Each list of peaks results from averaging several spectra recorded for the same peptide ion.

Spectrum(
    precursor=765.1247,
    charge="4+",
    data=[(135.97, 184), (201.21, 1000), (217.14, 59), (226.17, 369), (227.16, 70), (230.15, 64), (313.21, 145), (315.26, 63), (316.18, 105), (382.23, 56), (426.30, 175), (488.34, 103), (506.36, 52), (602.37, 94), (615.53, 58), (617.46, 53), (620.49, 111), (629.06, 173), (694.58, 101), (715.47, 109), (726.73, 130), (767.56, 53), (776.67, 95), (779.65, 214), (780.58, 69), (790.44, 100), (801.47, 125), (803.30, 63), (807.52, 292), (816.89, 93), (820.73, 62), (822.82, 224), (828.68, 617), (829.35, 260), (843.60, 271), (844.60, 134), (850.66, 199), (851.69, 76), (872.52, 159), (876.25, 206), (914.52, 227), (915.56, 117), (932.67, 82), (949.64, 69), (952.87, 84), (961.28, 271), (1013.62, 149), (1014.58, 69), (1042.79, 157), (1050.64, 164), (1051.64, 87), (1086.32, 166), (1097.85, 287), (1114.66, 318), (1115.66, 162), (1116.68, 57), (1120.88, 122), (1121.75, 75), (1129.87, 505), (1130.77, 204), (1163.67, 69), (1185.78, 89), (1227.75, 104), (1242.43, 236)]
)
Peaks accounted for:
488.34 → y4
602.37 → y5 +N
715.47 → y6 +L
843.60 → y8 +GA
914.52 → y9 +A
1013.62 → y10 +V
1114.66 → y11 +T
1227.75 → y12 +I
726.73 → y14++ +SH
876.25 → y17++ +EGL
932.67 → y18++ +I
961.28 → y19++ +G
1042.79 → y20++ +Y
1086.32 → y21++ +S
1129.87 → y22++ +S
1242.43 → y24++ +PQ
828.68 → y24+++
872.52 → y25+++ +M
316.18 → b3 +DIS
426.30 → b4-H2O
201.21 → a2
135.97 → imm(Y)
844.60 → y8 M+1
915.56 → y9 M+1
1014.58 → y10 M+1
1115.66 → y11 M+1
Candidates:
1) DISQMPQSSYGIEGLSHITVAGALNHGM[Oxidation]K, 99%
Mods: oxidation on M28 | Chemical formula: C130H209N37O44S2 | Calculated monoisotopic mass: 3056.4696 Da | Matched intensity: 56% | Cleavages seen: 18 of 28 | Source protein: Auxin-binding protein 1 (ABP1, P13689) | Species: Zea mays

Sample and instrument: Sample from Zea mays. MS2 fragmentation method: HCD. Fragment m/z values are accurate only to about 0.5.